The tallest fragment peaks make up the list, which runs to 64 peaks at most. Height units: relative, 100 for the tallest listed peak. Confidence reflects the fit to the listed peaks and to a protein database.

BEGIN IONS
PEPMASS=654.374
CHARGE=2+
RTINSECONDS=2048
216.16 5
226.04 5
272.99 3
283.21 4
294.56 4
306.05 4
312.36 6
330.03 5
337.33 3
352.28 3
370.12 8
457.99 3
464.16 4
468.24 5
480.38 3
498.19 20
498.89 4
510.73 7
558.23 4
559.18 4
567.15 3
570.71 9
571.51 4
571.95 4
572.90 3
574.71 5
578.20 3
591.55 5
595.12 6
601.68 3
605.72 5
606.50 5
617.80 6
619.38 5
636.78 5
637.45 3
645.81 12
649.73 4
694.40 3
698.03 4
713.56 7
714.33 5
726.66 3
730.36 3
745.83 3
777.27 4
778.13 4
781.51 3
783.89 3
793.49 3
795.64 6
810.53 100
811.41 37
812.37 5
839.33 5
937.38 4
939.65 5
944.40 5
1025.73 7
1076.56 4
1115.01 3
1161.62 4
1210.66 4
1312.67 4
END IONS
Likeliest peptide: PAGGSKPPTVQIR
ID confidence: very strong, 99%
Modified residues: none
Calculated monoisotopic mass: 1306.7357 Da
Bond coverage: 6 of 12
Termini: one end was not made by the enzyme
Marked peaks: b3 226.04, b4 283.21, b5 370.12, b6 498.19, y11^2 570.71, b7-NH3 578.20, y7 810.53, y7 isotope 811.41, y12 1210.66

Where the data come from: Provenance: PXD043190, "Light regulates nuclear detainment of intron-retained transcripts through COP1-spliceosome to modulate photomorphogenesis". Source organism: Arabidopsis thaliana. Enzymatic digestion was performed using trypsin. The fragmentation method was HCD, and the measurements were made on Orbitrap Fusion. MS2 resolution: low (0.5 m/z tolerance).